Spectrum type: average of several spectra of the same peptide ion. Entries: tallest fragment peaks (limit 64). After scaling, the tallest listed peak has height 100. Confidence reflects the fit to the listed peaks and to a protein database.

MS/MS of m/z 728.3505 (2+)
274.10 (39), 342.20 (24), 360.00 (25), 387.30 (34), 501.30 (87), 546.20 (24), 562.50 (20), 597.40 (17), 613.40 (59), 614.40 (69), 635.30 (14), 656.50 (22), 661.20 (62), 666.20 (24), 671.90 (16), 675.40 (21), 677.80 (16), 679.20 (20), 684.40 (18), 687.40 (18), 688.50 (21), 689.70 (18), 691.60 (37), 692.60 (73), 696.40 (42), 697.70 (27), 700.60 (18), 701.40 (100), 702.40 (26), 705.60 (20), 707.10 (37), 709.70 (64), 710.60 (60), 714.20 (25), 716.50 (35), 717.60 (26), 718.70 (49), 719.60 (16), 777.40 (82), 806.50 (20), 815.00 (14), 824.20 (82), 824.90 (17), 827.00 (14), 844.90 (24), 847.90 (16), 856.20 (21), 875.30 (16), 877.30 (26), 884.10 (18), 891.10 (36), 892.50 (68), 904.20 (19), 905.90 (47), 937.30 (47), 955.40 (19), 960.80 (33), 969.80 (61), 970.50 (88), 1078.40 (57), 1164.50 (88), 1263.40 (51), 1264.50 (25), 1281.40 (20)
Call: ETM[Oxidation]WDYLNLVR (0.99)
Mods: oxidation on M3
Formula: C65H98N16O20S
Calculated mass: 1454.6864 Da
Intensity explained: 34%
Cleavages seen: 9 of 10
From protein: Uncharacterized GTP-binding protein C9.07c (SPAC9.07c, Q9UT21)
Location: 282-292
Species: Schizosaccharomyces pombe
Interpreted peaks:
1164.50 b9-18
501.30 y4
777.40 y6
614.40 y5
892.50 y7
661.20 b5-18
613.40 y9^2
1078.40 y8
937.30 b7-18
274.10 y2
387.30 y3
360.00 b3-18
546.20 b4-18
679.20 b5
1281.40 b10
955.40 b7

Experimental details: Taxon: Schizosaccharomyces pombe. MS2 fragmentation method: CID. Expect fragment mass errors of up to 0.5 m/z.